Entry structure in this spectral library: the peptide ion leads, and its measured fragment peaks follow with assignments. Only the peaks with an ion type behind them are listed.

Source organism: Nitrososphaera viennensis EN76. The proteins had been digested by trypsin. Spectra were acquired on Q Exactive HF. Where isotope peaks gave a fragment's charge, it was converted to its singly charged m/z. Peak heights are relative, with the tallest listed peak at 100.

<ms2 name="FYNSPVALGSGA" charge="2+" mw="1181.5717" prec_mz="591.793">
<m_z>86.097 87.056 90.055 120.081 136.076 145.061 147.076 169.134 171.113 184.072 185.129 197.129 202.083 234.108 258.145 268.166 273.119 283.144 284.161 291.129 311.139 355.198 365.146 381.247 386.203 398.204 404.215 425.183 475.253 708.334 761.359 762.346 779.371 875.429</m_z>
<intensity>100 5 17 31 62 23 64 5 4 11 5 9 6 13 5 11 48 25 4 15 8 6 5 7 5 6 10 5 6 7 4 9 8 4</intensity>
<label>"Imm-L/I" "Imm-N" "y1" "Imm-F" "Imm-Y" "internal GS" "y2" "internal PV-28" "internal VA" "internal NS-18" "internal AL" "internal PV" "internal NS" "y3" "internal LGS" "internal PVA" "y4-18" "a2" "internal SPV" "y4" "b2" "internal SPVA" "internal YNS" "internal PVAL" "y5-18" "internal NSPV" "y5" "b3" "y6" "b6" "b7-18" "b7-17" "b7" "b8-17"</label>
</ms2>
Confidence: almost certain, 99%

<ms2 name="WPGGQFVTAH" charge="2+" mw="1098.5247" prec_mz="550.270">
<m_z>84.045 101.071 110.071 120.081 156.077 159.092 227.114 256.144 284.139 328.161 340.161 427.230 487.227 574.297 586.295 656.279 759.377 816.398 895.441 913.452</m_z>
<intensity>6 5 32 9 77 57 16 6 7 26 17 11 10 16 12 4 20 27 6 100</intensity>
<label>"Imm-Q-17" "Imm-Q" "Imm-H" "Imm-F" "y1" "Imm-W" "y2" "a2" "b2" "y3" "internal PGGQ" "y4" "internal PGGQF" "y5" "internal PGGQFV" "b6-17" "y7" "y8" "y9-18" "y9"</label>
</ms2>
Confidence: almost certain, 99%

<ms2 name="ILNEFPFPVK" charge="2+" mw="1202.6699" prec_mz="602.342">
<m_z>84.081 86.097 87.056 120.081 129.102 147.113 199.180 216.098 227.175 228.134 244.093 343.233 391.161 470.258 587.353 734.419 863.463 941.482 960.481 977.509 1090.588</m_z>
<intensity>6 100 4 18 6 10 59 3 19 5 8 38 8 4 45 23 9 5 6 47 14</intensity>
<label>"Imm-K-17" "Imm-L/I" "Imm-N" "Imm-F" "y1-18" "y1" "a2" "internal NE-28" "b2" "internal LN" "internal NE" "y3" "internal NEF" "b4" "y5" "y6" "y7" "b8-17" "y8-17" "y8" "y9"</label>
</ms2>
Confidence: almost certain, 99%